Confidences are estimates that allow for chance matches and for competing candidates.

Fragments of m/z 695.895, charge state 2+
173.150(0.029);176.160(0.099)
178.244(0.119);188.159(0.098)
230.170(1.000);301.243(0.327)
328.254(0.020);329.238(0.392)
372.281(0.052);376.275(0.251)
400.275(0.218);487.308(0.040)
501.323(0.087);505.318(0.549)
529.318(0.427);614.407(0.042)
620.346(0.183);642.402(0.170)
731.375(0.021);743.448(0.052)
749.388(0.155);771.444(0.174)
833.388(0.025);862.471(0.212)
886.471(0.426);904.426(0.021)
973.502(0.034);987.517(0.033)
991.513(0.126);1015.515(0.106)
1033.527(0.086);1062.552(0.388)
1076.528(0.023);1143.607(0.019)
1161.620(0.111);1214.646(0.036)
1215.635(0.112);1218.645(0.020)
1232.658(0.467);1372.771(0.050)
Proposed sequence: [+229.1629]-VAELEDEK[+229.1629]
Confidence in the match: very strong
Could also be: none in contention
Modifications: a TMT 6/10/11-plex tag on the N-terminus and a TMT 6/10/11-plex tag on K8
Elemental formula: C55[13C]8H105N11[15N]2O21
Monoisotopic mass: 1389.7757 Da
Backbone bonds with an ion: 7 of 7
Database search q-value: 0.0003
Neutral mass: 1389.775 Da
Order not fixed by the main ion series: none
Peaks accounted for: 376.275: y1; 505.318: y2; 620.346: y3; 749.388: y4; 862.471: y5; 991.513: y6; 1062.552: y7; 329.238: b1; 400.275: b2; 529.318: b3; 642.402: b4; 771.444: b5; 886.471: b6; 1015.515: b7; 487.308: y2-18; 731.375: y4-18; 973.502: y6-18; 301.243: a1; 372.281: a2; 501.323: a3; 614.407: a4; 743.448: a5; 987.517: a7; 230.170: tag ion

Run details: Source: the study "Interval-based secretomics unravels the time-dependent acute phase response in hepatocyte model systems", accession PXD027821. This one is from Homo sapiens. Secretomes dried, processed by SP3, digested with trypsin/LysC, TMT-labelled, pooled, high-pH reversed-phase fractionated into 8 fractions; nanoLC C18 50 cm, DDA on Q Exactive Plus or Orbitrap Fusion Lumos. Experimental condition: material: secretome (cell culture supernatant). Proteolytic enzyme: trypsin.